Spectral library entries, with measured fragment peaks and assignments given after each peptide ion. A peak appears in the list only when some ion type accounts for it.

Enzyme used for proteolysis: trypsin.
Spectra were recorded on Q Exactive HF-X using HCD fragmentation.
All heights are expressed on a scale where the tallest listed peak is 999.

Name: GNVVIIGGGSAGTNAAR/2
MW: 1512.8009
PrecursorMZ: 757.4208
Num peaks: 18
172.074 200 b2
175.122 108 y1
213.163 98 VI internal
243.149 78 a3
271.144 639 b3
326.248 150 VII internal
342.218 80 a4
370.214 495 b4
455.305 105 a5
466.273 142 b5-NH3
483.299 319 b5
589.315 97 y6
660.350 70 y7
804.408 120 y9
861.429 290 y10
918.452 999 y11
1031.537 672 y12
1144.624 355 y13
Certainty: 99%

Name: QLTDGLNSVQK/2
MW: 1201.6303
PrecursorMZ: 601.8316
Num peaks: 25
101.073 119 a1
129.104 457 y1-H2O
130.088 191 y1-NH3
147.115 433 y1
214.158 751 a2
217.085 166 TD internal
224.143 178 b2-H2O
225.126 167 b2-NH3
242.154 234 b2
257.164 165 y2-H2O
258.148 297 y2-NH3
274.107 176 TDG internal
275.175 295 y2
326.176 181 b3-NH3
357.219 132 y3-NH3
374.245 123 y3
440.219 135 b4-H2O
461.278 211 y4
498.227 174 b5-NH3
575.322 414 y5
592.826 999 parent-H2O++
688.412 103 y6
745.431 547 y7
860.456 393 y8
961.507 774 y9
Certainty: 99%